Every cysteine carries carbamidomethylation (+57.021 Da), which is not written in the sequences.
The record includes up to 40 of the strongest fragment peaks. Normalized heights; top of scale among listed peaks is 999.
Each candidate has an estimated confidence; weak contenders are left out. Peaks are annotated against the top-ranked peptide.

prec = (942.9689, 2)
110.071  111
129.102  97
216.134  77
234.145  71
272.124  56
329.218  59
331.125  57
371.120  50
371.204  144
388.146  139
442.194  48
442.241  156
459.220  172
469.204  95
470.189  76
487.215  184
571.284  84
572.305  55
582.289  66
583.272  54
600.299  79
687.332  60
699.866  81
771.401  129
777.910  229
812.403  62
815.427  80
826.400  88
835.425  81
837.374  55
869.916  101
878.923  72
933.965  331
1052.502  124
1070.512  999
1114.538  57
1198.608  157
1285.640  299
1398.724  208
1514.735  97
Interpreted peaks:
- 1070.512: y10
- 933.965: precursor-H2O++
- 1285.640: y12
- 777.910: y15++
- 1398.724: y13
- 487.215: b5
- 459.220: a5
- 1198.608: y11
- 442.241: y4
- 371.204: y3
- 388.146: b4
- 771.401: y7
- 1052.502: y10-H2O
- 110.071: H immonium
- 869.916: b17++
- 129.102: y1-H2O
- 1514.735: b15
- 469.204: b5-H2O
- 826.400: b16++
- 571.284: y5
- 835.425: y16++
- 699.866: y13++
- 815.427: b8
- 600.299: b6
- 216.134: y2-H2O
- 470.189: b5-NH3
- 234.145: y2
- 582.289: b6-H2O
- 687.332: b7
- 329.218: int(LSK)
- 1114.538: b11
- 331.125: b3
- 272.124: int(DGV)
- 572.305: a6
- 583.272: b6-NH3
- 371.120: b4-NH3
Sequences that fit:
  TNDGVLSKPSDTVEAHSK, confident, 99%
Modifications: none | Calculated monoisotopic mass: 1883.9225 Da | Share of listed intensity explained: 95% | Cleavages seen: 13 of 17 | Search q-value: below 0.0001 | Organism: Sulfurospirillum multivorans | Precursor neutral mass: 1883.923 Da

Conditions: The study covers Sulfurospirillum multivorans and Sulfurospirillum cavolei NBRC 109482. Conditions of this sample: material: cells; extract: crude extract, short SDS gel cleanup. enzyme=trypsin. MS2 spectra: HCD, acquired on Orbitrap Fusion.